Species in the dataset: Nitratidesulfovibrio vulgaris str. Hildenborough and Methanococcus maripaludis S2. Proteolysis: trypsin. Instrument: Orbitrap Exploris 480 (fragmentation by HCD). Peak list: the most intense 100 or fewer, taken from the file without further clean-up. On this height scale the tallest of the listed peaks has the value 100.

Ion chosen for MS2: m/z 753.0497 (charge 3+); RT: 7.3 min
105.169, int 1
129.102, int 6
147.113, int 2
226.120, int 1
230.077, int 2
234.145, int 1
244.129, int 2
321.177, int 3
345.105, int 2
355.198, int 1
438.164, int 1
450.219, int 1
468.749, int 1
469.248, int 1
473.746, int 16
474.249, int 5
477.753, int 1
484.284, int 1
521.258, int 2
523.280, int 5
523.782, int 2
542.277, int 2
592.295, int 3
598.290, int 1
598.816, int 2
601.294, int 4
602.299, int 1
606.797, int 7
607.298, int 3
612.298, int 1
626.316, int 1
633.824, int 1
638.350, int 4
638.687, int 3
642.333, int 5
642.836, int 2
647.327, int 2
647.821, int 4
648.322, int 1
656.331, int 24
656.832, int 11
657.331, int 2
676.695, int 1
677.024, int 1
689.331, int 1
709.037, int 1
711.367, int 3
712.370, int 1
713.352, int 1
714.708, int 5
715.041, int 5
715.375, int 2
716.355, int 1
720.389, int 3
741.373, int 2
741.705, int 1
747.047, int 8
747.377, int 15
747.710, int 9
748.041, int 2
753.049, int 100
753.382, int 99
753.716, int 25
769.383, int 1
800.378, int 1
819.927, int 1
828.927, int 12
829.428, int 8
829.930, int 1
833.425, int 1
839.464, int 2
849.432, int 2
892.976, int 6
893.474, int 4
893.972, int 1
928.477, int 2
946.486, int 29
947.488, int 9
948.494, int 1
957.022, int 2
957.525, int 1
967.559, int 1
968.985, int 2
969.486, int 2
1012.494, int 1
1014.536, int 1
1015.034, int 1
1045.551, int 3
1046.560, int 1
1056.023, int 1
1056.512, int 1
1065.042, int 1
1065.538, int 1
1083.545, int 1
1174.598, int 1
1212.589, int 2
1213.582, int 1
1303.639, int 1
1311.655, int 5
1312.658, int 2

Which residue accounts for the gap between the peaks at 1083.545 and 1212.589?
The match is glutamate (E): gap 129.044, residue mass 129.043.

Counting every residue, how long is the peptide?
Length: 20 residues.

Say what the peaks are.
y1-H2O = 129.102, y1 = 147.113, b2 = 230.077, y2 = 234.145, int. DK = 244.129, y3 = 321.177, b3 = 345.105, int. PEK = 355.198, y4 = 450.219, b8-H2O^2 = 468.749, b8-H2O^2 isotope = 469.248, y9^2 = 473.746, y9^2 isotope = 474.249, b8^2 = 477.753, y5 = 521.258, y10^2 = 523.280, y10^2 isotope = 523.782, b9^2 = 542.277, y6 = 592.295, b10-NH3^2 = 598.290, b5 = 601.294, b5 isotope = 602.299, b10^2 = 606.797, b10^2 isotope = 607.298, int. PKQEE = 612.298, int. PEKAAE = 626.316, y17^3 = 638.350, y17^3 isotope = 638.687, b11-H2O^2 = 647.327, b11-NH3^2 = 647.821, b11-NH3^2 isotope = 648.322, b11^2 = 656.331, b11^2 isotope = 656.832, b11^2 2nd isotope = 657.331, y18^3 = 676.695, y18^3 isotope = 677.024, int. PKQEEV = 711.367, int. PKQEEV isotope = 712.370, y19^3 = 714.708, y19^3 isotope = 715.041, y19^3 2nd isotope = 715.375, y13^2 = 716.355, y7 = 720.389, precursor-H2O^3 = 747.047, precursor-NH3^3 = 747.377, precursor-NH3^3 isotope = 747.710, precursor-NH3^3 2nd isotope = 748.041, precursor^3 = 753.049, precursor^3 isotope = 753.382, precursor^3 2nd isotope = 753.716, b13^2 = 769.383, y15-H2O^2 = 819.927, y15^2 = 828.927, y15^2 isotope = 829.428, y15^2 2nd isotope = 829.930, b14^2 = 833.425, y8 = 849.432, y16^2 = 892.976, y16^2 isotope = 893.474, y16^2 2nd isotope = 893.972, y9-H2O = 928.477, y9 = 946.486, y9 isotope = 947.488, y9 2nd isotope = 948.494, y17^2 = 957.022, y17^2 isotope = 957.525, b17^2 = 968.985, b17^2 isotope = 969.486, b18^2 = 1012.494, y18^2 = 1014.536, y18^2 isotope = 1015.034, y10 = 1045.551, y10 isotope = 1046.560, b19^2 = 1056.023, b9 = 1083.545, y11 = 1174.598, b10 = 1212.589, b10 isotope = 1213.582, y12 = 1303.639, b11 = 1311.655, b11 isotope = 1312.658

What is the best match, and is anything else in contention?
DNDKKPKQEEVPEKAAESSK - 0.99